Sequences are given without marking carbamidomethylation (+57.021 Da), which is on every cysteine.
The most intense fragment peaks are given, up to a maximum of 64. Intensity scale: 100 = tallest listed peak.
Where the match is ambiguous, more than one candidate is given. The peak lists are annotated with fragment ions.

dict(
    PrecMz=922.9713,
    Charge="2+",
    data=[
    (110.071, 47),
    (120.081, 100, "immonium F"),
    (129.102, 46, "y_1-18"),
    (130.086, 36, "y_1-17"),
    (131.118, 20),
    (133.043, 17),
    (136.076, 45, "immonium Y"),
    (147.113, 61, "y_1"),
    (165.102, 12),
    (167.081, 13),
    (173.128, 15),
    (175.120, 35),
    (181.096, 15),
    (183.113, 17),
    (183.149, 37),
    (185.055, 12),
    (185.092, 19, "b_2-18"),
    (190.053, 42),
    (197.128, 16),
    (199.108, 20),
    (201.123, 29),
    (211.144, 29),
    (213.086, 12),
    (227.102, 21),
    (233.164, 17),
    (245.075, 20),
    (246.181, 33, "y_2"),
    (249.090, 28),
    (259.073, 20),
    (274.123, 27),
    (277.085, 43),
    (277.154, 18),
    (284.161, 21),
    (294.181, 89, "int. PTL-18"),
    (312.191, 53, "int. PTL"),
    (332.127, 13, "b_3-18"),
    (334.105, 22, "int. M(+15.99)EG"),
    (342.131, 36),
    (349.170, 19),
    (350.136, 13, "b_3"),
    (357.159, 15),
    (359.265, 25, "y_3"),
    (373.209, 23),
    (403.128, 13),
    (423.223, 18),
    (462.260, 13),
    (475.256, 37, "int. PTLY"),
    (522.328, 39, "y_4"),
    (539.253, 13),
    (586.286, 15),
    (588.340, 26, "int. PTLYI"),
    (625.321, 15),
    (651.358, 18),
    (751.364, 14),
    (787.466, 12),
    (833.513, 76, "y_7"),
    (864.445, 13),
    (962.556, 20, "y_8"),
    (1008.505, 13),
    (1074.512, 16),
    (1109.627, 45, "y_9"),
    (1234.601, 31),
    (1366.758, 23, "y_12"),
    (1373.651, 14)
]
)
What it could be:
1) TTM(+15.99)EGSLFEPTLYIVK | 50%
2) TTM(+15.99)EGSLFEPTLYLVK | 50%
Observed mass: 1843.928 Da

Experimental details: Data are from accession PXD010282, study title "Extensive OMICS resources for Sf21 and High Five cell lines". Species in the dataset: Spodoptera frugiperda and Trichoplusia ni. Recorded for this sample: strain: Sf21; material: cells; extract: tryptic peptides, high pH reversed-phase prefractionated; method: MaxQuant Andromeda peak list, HCD FTMS. enzyme=trypsin. Peaks come from MaxQuant's processed lists, in which most multiply charged fragments are given as 1+.